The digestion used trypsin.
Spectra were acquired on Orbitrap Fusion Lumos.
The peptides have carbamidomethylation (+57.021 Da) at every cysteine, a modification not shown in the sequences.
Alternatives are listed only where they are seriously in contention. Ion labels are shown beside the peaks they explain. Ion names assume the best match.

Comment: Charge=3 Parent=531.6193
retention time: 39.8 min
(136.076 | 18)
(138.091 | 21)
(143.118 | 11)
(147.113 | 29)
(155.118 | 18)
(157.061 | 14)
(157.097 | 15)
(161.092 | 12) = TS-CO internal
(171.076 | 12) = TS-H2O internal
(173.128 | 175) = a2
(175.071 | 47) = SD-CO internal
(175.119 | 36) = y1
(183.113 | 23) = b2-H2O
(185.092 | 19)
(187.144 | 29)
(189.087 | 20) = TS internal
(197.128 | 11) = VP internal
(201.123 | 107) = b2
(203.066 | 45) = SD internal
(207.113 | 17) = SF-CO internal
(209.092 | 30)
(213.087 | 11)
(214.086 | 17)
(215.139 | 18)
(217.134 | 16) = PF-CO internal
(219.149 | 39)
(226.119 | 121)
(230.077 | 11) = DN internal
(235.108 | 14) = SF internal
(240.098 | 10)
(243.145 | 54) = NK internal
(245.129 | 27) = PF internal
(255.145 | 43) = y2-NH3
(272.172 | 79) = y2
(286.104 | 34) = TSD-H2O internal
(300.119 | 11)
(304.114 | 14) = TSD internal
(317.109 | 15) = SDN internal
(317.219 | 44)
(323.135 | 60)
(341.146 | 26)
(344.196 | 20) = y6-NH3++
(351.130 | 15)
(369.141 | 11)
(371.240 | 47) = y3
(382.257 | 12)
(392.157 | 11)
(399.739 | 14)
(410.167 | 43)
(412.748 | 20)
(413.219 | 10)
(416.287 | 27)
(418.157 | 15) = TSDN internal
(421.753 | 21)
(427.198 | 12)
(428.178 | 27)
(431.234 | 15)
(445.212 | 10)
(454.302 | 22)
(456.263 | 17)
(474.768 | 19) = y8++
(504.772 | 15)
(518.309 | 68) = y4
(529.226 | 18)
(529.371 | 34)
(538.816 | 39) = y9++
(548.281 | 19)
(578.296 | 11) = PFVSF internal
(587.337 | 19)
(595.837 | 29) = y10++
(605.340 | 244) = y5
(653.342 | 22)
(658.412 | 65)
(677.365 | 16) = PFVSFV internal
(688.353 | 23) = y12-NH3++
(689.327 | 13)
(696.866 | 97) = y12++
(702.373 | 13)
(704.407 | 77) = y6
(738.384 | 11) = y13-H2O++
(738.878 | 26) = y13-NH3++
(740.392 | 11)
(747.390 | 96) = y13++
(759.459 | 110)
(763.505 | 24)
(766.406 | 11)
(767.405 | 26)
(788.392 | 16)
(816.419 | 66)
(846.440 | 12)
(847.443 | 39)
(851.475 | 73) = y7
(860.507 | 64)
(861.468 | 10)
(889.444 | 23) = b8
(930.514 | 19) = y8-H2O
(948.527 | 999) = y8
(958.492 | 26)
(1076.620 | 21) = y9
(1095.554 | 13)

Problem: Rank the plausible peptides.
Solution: VTSDNKPFVSFVPR
Confidence: 99%
Other candidates: none

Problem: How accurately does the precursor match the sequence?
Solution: Using the theoretical m/z of 531.6192, one obtains an error of +0.1 ppm.

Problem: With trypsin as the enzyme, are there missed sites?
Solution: Zero.